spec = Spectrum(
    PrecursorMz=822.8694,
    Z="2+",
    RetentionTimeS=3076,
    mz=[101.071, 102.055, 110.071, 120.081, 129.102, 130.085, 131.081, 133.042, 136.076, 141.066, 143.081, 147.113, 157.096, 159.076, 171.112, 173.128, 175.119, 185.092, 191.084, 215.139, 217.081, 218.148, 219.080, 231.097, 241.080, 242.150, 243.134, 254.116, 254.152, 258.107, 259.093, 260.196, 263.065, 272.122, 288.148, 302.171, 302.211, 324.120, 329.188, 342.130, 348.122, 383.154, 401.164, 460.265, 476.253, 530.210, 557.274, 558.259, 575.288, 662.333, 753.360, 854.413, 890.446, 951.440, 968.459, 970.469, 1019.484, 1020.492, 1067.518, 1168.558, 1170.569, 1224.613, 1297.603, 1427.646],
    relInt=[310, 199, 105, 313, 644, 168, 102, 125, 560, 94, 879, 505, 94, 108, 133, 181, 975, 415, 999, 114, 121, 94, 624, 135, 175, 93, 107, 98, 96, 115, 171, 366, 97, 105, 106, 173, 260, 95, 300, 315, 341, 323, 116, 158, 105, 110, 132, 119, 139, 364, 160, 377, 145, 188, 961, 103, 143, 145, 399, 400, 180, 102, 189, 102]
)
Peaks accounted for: imm E = 102.055, imm F = 120.081, imm Y = 136.076, y1 = 175.119, a2 = 191.084, b2 = 219.080, int(ET) = 231.097, y3 = 329.188, b3 = 348.122, y4 = 476.253, y6 = 753.360, y7 = 854.413, y8-NH3 = 951.440, y8 = 968.459, y9 = 1067.518, y10 = 1168.558, y11 = 1297.603
Peptide call: SMEETVNTNYFGPR
Chance of being right: 0.99
Error: -0.4 ppm; Share of listed intensity explained: 45%; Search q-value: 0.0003; Organism: Phaeodactylum tricornutum; Stretches of unproven order: S1-M2, N9-Y10, G12-P13

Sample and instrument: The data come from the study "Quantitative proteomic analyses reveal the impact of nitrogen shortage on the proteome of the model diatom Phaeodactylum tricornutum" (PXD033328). Source organism: Phaeodactylum tricornutum. The sample: strain: Pt1 CCMP2561; material: cells; time: 7 days. Proteolysis was carried out with trypsin. The spectra come from Q Exactive HF, and fragmentation was by HCD.